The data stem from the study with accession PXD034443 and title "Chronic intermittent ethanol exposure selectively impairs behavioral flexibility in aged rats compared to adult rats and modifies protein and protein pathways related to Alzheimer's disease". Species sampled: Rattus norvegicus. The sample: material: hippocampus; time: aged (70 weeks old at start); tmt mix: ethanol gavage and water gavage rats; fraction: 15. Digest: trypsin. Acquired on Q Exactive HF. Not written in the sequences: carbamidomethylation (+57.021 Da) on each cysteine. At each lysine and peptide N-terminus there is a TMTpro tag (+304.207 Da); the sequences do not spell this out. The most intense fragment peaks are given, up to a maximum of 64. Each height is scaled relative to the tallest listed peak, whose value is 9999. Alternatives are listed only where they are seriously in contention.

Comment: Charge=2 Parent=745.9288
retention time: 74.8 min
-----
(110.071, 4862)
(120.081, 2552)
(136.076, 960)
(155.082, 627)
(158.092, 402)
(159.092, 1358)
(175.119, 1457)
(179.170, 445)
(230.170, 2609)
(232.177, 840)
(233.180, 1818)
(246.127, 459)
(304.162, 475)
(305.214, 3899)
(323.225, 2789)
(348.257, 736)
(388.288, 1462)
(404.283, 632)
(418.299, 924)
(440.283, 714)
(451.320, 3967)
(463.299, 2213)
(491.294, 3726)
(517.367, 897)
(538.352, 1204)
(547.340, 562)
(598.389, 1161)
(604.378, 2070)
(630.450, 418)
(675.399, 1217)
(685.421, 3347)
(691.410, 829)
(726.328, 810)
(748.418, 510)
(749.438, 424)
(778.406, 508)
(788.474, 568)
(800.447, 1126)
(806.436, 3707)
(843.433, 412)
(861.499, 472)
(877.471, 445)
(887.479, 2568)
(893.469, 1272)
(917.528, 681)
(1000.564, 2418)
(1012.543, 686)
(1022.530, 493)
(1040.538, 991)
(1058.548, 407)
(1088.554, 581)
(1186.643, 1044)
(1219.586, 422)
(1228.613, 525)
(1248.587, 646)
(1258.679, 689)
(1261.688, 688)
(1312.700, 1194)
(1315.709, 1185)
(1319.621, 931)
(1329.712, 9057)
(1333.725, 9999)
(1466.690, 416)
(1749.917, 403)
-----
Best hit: WLSDSFK
Confidence in the match: 0.99
Modified residues: only the fixed ones; Chemical formula: C58[13C]14H109N11[15N]4O18; Theoretical neutral mass: 1489.8426 Da; Precursor error: +0.3 ppm; Explained intensity: 39%; Cleavages seen: 6 of 6; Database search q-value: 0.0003; Protein: Mitoguardin 2 (Miga2, A6JTY1); Location: 460-466; Taxon: Rattus norvegicus; Measured neutral mass: 1489.843 Da
Peaks accounted for: {"451.320": "y1+", "598.389": "y2+", "685.421": "y3+", "800.447": "y4+", "887.479": "y5+", "1000.564": "y6+", "491.294": "b1+", "604.378": "b2+", "691.410": "b3+", "806.436": "b4+", "893.469": "b5+", "1040.538": "b6+", "1022.530": "b6-H2O+", "463.299": "a1+", "1012.543": "a6+", "120.081": "immonium F", "159.092": "immonium W", "305.214": "tag ion"}